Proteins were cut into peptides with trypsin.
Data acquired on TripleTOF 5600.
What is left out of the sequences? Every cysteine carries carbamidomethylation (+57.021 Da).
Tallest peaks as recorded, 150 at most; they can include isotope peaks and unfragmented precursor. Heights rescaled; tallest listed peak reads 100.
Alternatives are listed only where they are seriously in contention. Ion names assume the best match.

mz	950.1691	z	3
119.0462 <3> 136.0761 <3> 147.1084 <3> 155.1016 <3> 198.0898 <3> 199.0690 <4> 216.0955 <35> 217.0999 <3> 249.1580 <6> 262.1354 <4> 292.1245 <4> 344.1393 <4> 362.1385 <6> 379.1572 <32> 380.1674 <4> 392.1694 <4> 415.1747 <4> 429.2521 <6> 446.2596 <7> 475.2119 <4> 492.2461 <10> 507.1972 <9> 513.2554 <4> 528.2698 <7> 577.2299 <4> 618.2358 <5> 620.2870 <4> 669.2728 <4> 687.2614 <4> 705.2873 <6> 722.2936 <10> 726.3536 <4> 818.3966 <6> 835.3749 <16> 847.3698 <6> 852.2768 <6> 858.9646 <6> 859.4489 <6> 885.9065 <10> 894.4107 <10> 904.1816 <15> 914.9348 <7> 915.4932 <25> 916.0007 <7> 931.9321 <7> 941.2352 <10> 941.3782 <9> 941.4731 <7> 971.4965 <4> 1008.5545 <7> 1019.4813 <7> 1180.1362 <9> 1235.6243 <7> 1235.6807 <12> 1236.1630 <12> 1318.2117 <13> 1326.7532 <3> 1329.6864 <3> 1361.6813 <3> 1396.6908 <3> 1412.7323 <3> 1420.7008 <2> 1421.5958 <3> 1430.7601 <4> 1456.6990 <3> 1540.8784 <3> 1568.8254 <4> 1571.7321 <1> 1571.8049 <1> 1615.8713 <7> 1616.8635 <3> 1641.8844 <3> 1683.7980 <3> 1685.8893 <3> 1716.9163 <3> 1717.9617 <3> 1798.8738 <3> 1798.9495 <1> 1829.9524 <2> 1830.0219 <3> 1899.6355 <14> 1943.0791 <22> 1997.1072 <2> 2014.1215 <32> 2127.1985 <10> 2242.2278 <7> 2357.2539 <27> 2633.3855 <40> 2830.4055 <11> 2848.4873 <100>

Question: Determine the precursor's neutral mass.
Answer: Taking the proton mass 1.00728 off the m/z and then multiplying by 3 gives 2847.485 Da.

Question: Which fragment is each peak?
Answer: 262.14 y2 +DK; 446.26 y4 +AL; 1430.76 y13; 1615.87 y15 +NA; 1716.92 y16 +T; 858.96 y16^2+; 1830.02 y17 +L; 915.49 y17^2+; 1943.08 y18 +I; 2014.12 y19 +A; 2127.20 y20 +I; 2242.23 y21 +D; 2357.25 y22 +D; 1235.68 y23^2+ +L; 2633.39 y24 +Y; 216.10 b2 +SQ; 379.16 b3 +Y; 492.25 b4 +L; 722.29 b6 +DD; 835.37 b7 +I; 1997.11 y19-NH3; 198.09 b2-H2O; 199.07 b2-NH3; 362.14 b3-NH3; 475.21 b4-NH3; 1329.69 b12-H2O; 2848.49 precursor; 136.08 imm Y; 217.10 b2 13C; 916.00 y17^2+ 13C; 1616.86 y15 13C

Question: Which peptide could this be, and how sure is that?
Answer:
* SQYLDDIAILTNATVIRDETGLALDK | 0.98

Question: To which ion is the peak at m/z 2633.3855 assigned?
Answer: The identity of the m/z 2633.3855 peak is y24: the last 24 residues (YLDDIAILTNATVIRDETGLALDK), charge 1+.

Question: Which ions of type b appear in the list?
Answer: b2, b3, b4, b6 and b7.

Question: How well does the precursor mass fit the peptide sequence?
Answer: The m/z calculates to 950.1695, so the error is -0.4 ppm.

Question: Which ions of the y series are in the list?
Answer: y2, y4, y13, y15, y16, y17, y18, y19, y20, y21, y22, y23 and y24.